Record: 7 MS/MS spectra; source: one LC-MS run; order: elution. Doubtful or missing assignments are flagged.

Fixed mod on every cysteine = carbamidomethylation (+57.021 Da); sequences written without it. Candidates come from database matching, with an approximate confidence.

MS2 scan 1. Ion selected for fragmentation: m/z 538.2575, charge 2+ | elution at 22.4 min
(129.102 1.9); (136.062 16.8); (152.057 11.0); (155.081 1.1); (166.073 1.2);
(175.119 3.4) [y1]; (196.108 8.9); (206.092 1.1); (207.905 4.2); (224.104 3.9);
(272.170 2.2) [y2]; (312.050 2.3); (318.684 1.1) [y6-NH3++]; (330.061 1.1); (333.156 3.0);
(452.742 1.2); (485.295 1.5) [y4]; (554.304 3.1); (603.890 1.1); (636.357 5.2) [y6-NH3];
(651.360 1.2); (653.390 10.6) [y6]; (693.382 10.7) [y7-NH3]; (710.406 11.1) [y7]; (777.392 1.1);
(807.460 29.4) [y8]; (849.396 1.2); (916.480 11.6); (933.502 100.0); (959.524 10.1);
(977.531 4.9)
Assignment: TS(ph)PGPAGRPR
Confidence: about even, 55%
Lower-ranked matches: T(ph)SPGPAGRPR, about even, 45%
Localization is not certain.

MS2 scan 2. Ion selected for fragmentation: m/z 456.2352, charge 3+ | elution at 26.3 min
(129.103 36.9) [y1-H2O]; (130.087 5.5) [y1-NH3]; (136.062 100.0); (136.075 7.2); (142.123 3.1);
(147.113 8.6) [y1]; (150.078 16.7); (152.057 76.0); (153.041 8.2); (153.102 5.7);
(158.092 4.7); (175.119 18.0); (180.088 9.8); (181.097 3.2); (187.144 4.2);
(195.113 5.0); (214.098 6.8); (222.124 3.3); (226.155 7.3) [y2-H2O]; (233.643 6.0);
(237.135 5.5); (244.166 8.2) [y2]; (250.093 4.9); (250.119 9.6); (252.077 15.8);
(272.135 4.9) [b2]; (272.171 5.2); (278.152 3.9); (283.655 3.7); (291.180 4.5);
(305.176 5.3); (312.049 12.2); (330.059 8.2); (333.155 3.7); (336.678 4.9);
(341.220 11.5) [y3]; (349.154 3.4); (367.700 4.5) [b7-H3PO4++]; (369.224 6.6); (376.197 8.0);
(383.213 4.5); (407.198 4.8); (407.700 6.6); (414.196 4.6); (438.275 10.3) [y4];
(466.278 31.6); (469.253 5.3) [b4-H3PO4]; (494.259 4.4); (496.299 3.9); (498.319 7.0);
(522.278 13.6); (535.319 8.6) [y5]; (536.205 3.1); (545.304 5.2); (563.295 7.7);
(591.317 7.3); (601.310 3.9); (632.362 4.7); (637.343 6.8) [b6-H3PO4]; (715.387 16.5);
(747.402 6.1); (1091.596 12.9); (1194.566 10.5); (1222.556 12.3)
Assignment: RDS(ph)KAPPPPPPK
Confidence: highly likely, 90%

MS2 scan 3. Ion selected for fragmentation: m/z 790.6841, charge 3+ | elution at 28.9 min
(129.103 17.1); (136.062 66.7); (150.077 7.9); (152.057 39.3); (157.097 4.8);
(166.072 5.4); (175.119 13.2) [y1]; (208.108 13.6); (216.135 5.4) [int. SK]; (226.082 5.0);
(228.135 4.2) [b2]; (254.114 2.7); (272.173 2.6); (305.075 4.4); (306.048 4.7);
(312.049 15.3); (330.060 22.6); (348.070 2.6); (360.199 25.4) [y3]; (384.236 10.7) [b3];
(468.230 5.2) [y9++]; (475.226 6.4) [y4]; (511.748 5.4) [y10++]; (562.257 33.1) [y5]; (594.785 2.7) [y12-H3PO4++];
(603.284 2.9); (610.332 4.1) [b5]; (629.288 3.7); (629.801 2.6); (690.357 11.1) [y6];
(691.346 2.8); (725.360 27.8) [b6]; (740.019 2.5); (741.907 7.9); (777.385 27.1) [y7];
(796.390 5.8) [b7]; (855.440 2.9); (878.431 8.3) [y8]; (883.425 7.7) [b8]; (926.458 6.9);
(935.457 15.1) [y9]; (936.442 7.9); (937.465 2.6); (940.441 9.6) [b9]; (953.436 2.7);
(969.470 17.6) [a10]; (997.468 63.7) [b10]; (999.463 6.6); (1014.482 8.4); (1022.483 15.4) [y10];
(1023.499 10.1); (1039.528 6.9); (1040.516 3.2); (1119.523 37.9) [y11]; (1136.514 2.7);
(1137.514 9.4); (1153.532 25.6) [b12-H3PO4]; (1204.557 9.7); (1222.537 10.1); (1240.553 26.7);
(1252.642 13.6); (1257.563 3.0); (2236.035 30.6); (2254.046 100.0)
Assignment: VQRPEDASGGSS(ph)PSGTSKSDANR
Confidence: almost certain, 98%

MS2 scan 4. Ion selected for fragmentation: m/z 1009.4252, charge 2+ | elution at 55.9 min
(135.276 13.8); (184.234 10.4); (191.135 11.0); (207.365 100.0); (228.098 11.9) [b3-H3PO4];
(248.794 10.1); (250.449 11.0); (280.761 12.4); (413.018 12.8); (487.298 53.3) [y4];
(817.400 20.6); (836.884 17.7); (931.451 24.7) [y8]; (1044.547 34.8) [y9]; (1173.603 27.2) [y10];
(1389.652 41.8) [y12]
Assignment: SAS(ph)SDTSEELNSQDSPKR
Confidence: about even, 40%
Lower-ranked matches: S(ph)ASSDTSEELNSQDSPKR, less likely, 20%; SASS(ph)DTSEELNSQDSPKR, less likely, 20%; SASSDT(ph)SEELNSQDSPKR, less likely, 10%
Localization is not certain.

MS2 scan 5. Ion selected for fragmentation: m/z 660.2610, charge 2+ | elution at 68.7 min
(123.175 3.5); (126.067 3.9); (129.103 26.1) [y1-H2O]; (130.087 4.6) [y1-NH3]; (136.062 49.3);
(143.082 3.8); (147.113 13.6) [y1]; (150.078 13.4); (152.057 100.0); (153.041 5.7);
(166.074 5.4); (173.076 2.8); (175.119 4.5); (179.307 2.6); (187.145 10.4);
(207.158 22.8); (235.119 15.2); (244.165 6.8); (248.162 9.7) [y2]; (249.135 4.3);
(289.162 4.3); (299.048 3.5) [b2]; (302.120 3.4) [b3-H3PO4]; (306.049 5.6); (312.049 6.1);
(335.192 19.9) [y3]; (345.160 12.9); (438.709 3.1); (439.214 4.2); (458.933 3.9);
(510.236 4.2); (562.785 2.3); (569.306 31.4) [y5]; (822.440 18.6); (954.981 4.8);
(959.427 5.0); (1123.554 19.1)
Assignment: S(ph)MTAS(ph)LPHSTK
Confidence: highly likely, 95%

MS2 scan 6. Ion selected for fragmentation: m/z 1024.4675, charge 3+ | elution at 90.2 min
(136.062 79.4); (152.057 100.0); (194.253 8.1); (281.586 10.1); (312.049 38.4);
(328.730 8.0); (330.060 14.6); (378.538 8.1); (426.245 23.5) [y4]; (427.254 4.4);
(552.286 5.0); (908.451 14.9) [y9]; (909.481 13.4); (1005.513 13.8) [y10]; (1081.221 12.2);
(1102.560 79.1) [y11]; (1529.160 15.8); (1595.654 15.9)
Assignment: IHPQSQPQEDTS(ph)PESDIPPPPNSSPPGR
Confidence: less likely, 30%
Lower-ranked matches: IHPQS(ph)QPQEDTSPESDIPPPPNSSPPGR, less likely, 15%; IHPQSQPQEDTSPES(ph)DIPPPPNSSPPGR, less likely, 5%; IHPQSQPQEDT(ph)SPESDIPPPPNSSPPGR, less likely, 5%
Localization is not certain.

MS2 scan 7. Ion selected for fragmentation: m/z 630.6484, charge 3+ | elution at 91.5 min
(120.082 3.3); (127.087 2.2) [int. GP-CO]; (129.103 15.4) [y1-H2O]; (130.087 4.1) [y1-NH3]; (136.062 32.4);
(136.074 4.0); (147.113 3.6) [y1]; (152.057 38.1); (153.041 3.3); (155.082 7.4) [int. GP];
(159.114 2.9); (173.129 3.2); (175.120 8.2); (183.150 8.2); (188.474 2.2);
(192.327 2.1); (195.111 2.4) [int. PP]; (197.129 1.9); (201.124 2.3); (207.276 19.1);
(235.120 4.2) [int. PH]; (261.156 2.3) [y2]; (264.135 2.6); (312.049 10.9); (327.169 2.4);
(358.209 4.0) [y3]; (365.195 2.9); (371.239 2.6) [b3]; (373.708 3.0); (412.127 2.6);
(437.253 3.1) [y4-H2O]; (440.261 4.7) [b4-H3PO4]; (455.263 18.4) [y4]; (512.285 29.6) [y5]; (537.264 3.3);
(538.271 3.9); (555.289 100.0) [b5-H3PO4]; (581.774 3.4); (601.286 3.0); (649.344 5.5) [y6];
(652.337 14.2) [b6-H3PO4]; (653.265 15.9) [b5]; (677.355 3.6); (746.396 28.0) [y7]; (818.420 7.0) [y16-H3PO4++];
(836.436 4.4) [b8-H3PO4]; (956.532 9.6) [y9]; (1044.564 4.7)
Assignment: RTLS(ph)DPPSPLPHGPPNK
Confidence: highly likely, 95%

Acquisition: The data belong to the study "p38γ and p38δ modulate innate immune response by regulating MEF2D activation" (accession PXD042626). The sample was taken from Mus musculus. Proteolysis: trypsin. Instrument used: Q Exactive HF.